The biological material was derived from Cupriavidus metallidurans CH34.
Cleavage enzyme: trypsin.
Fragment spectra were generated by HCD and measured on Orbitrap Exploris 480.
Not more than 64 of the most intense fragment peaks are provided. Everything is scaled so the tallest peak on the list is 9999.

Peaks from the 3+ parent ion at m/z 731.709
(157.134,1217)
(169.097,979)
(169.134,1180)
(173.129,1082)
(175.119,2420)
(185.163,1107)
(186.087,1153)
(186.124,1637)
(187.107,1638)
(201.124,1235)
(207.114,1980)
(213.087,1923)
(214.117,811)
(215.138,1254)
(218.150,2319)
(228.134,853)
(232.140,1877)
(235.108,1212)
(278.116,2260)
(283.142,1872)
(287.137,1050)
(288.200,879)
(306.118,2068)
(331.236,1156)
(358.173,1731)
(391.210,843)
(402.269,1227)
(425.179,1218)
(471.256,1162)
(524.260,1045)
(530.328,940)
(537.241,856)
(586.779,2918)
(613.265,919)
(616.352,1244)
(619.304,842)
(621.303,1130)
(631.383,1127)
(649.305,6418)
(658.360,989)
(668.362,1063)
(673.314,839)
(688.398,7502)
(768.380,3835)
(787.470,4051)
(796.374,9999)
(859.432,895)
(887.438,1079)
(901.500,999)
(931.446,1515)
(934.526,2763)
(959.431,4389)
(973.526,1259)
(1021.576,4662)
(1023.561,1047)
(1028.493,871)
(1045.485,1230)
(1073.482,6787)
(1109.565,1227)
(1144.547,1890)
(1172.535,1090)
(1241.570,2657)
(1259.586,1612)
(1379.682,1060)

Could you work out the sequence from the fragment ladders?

From precursor m/z 731.709 and charge 3+, the neutral mass comes to 2192.105 Da.

We read the y series from the C-terminus, starting from water plus a proton (19.018):
y2 218.150: +199.132 = a mass that would fit A + K
y3 331.236: +113.086 = L/I
y4 402.269: +71.033 = A
y5 530.328: +128.059 = Q
y6 631.383: +101.055 = T
y7 688.398: +57.015 = G
y8 787.470: +99.072 = V
y9 934.526: +147.056 = F
y10 1021.576: +87.050 = S
From the last y ion to the intact peptide (MH+): 1171.54 = unidentified residues

b ions in order from the N-terminus, measured from a proton (1.007):
b? 649.305: +648.298 = unidentified residues
b? 796.374: +147.069 = F
b? 959.431: +163.057 = Y
b? 1073.482: +114.051 = N
b? 1172.535: +99.053 = V
b? 1259.586: +87.051 = S

Result: [gap 648.298]FYNVSFVGTQAL[gap 199.132], incomplete where a mass is shown. Read L as L or I.

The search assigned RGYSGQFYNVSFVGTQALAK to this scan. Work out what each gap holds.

RGYSGQ weighs 648.298, for the gap of 648.298.
AK weighs 199.132, for the gap of 199.132.
Its calculated mass is 2192.101 Da, and the precursor gives 2192.105.

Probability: 0.99
Assignments: int(VS-H2O) (169.097); int(GQ) (186.087); int(NV-CO) (186.124); int(VS) (187.107); y2-NH3 (201.124); int(SF-CO) (207.114); int(NV) (214.117); y2 (218.150); int(SF) (235.108); int(YN) (278.116); int(GTQ) (287.137); y3 (331.236); int(GTQA) (358.173); y4 (402.269); int(FYN) (425.179); y5 (530.328); b9^2 (537.241); b10^2 (586.779); y6 (631.383); b6 (649.305); y7 (688.398); a7 (768.380); y8 (787.470); b7 (796.374); b16-H2O^2 (887.438); a8 (931.446); y9 (934.526); b8 (959.431); y10 (1021.576); a9 (1045.485); b9 (1073.482); a10 (1144.547); b10 (1172.535); b11-H2O (1241.570); b11 (1259.586)